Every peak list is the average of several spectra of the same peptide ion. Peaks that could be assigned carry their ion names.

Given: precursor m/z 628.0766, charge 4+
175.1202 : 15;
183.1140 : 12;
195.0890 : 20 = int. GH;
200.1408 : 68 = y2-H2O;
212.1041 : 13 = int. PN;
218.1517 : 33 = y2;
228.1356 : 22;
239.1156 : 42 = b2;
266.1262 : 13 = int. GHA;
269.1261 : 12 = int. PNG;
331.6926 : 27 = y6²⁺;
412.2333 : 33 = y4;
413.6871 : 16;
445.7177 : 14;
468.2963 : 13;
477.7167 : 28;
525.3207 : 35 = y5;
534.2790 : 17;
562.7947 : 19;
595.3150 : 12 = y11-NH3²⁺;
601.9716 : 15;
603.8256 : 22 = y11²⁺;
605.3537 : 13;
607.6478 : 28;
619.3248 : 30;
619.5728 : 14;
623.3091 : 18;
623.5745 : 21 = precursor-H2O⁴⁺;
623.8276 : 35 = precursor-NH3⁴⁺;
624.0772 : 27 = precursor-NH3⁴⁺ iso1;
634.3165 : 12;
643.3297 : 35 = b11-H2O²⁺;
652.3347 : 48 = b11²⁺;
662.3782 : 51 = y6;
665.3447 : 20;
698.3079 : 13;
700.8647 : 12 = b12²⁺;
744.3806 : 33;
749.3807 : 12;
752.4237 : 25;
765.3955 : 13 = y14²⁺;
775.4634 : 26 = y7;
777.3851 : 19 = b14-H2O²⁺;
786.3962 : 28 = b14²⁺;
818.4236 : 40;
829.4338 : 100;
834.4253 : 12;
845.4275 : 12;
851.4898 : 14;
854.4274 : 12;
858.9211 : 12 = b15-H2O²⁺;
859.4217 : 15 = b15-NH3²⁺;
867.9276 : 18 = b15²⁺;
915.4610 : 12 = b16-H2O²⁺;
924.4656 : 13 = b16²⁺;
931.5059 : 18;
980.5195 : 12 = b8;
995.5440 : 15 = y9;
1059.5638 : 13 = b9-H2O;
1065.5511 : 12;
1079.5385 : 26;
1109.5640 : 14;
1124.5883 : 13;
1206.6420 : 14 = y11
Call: HTTVHTRFPPEPNGYLHIGHAK
Probability: 0.99
Elemental formula: C114H169N35O30 | Intensity explained: 54% | Backbone bonds with an ion: 11 of 21 | Organism: Escherichia coli | Order taken from the database: H1-T2, T3-F8, P9-E11, G19-H20, A21-K22

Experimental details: The sample originates from Escherichia coli. Fragmentation: HCD.